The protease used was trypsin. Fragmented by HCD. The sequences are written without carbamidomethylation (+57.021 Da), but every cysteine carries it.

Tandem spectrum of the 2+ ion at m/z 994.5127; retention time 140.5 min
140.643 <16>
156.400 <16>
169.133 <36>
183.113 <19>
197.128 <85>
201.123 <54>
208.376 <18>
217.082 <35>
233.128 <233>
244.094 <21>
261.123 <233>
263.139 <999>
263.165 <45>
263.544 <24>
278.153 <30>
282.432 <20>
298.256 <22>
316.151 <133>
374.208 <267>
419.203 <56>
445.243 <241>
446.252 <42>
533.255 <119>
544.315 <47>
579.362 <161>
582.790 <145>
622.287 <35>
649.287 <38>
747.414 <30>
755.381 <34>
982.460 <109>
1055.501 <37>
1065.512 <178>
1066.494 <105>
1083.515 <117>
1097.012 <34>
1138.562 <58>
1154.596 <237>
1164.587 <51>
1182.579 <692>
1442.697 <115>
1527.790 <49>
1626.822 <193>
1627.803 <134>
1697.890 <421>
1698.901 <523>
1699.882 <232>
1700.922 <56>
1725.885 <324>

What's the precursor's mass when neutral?
It comes to 1987.011 Da, via (m/z − 1.00728) × 2.

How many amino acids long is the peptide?
17 amino acid residues.

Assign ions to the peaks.
169.133 int VP-CO, 183.113 int TV-H2O, 197.128 int VP, 201.123 int TV, 217.082 int DT, 233.128 int PY-CO, 261.123 int PY, 263.139 y2, 374.208 int PYL, 419.203 b3, 445.243 int PYLA, 533.255 b9-H2O++, 544.315 int PYLAV, 582.790 b10-H2O++, 649.287 b5, 982.460 b8, 1065.512 b9-H2O, 1066.494 b9-NH3, 1083.515 b9, 1182.579 b10, 1442.697 b12, 1626.822 b14, 1697.890 a15, 1698.901 a15 13C, 1725.885 b15

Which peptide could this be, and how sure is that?
RFDTEYGLTVPYLAVPF
Probability correct: 99%
Not ruled out: none found